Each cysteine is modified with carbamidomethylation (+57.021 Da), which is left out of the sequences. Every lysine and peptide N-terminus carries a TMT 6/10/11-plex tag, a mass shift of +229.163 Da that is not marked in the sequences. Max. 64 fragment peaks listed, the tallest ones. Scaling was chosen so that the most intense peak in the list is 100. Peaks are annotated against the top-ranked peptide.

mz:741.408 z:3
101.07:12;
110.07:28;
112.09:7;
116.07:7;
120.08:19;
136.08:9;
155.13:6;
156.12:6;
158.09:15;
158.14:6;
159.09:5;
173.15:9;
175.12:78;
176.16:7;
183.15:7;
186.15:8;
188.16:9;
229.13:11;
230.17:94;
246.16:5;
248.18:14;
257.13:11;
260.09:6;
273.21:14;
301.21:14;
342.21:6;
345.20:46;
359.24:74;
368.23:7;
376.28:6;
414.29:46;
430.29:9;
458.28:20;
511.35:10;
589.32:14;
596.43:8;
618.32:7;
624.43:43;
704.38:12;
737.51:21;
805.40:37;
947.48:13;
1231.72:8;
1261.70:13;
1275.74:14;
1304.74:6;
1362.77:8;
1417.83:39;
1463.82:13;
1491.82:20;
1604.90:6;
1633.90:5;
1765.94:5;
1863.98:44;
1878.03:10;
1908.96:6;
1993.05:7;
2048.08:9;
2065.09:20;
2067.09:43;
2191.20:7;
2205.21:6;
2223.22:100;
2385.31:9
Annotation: 175.12 y1 +R; 246.16 y2 +A; 359.24 y3 +L; 618.32 y6 +SGD; 947.48 y9 +SEI; 1304.74 y10 +K; 1417.83 y11 +L; 1633.90 y13 +TD; 1878.03 y15 +LM; 345.20 b1 +D; 458.28 b2 +L; 589.32 b3 +M; 805.40 b5 +TD; 1275.74 b7 +LK; 1362.77 b8 +S; 1491.82 b9 +E; 1604.90 b10 +I; 1863.98 b13 +SGD; 158.09 y1-NH3; 229.13 y2-NH3; 342.21 y3-NH3; 430.29 a2; 1463.82 a9; 260.09 int(SGD); 112.09 imm. R-NH3; 230.17 intact tag
Possible sequences:
* DLMTDLKSEISGDLAR (99%)
Elemental formula: C89[13C]8H166N22[15N]2O32S
Matched intensity: 51%
Backbone bonds with an ion: 12 of 15
From protein: Annexin A6 (ANXA6, P08133)
Neutral mass: 2221.202 Da

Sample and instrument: Source organism: Homo sapiens. The sample: strain: iPSC line with NKX2-1 GFP and SFTPC tdTomato reporters; material: iPSC-derived alveolar epithelial type 2 cells; genotype: doxycycline-inducible KRAS G12D in AAVS1; extract: whole proteome; tmt mix: doxycycline vs vehicle. Digestion of the proteins employed trypsin. Data acquired on Q Exactive HF-X. Where isotope peaks gave a fragment's charge, it was converted to its singly charged m/z.